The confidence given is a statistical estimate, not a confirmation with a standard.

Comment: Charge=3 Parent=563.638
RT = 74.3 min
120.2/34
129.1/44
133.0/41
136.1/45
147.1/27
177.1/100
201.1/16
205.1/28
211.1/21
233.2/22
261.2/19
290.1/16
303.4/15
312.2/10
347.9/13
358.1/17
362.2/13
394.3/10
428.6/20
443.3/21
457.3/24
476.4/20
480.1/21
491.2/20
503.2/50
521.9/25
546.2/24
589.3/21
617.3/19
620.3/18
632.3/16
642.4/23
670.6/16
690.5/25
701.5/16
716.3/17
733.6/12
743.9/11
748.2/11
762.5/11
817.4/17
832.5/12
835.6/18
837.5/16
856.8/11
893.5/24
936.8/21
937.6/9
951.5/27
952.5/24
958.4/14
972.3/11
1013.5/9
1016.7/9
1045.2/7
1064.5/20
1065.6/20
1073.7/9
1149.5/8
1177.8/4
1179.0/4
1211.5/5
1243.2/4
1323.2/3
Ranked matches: {"GFGSYLLNFASVASKK": "very strong, 99%"}
Mods: none
Calculated mass: 1687.8934 Da
Share of listed intensity explained: 34%
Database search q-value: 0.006
Precursor neutral mass: 1687.892 Da
Ion assignments: immonium F = 120.2, y1-18 = 129.1, immonium Y = 136.1, y1 = 147.1, a2 = 177.1, b2 = 205.1, y3 = 362.2, y9(2+) = 476.4, y11(2+) = 589.3, y7 = 690.5, y8 = 837.5, y9 = 951.5, y10 = 1064.5, y11 = 1177.8

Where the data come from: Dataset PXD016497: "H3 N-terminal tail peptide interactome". This one is from Xenopus laevis. Experimental condition: material: egg extract; extract: biotinylated H3.3 N-terminal tail peptide pull-down, streptavidin beads. Digestion enzyme: trypsin. Mass spectrometer: Orbitrap Fusion. Fragmentation method: HCD. Fragment tolerance: 0.5 m/z.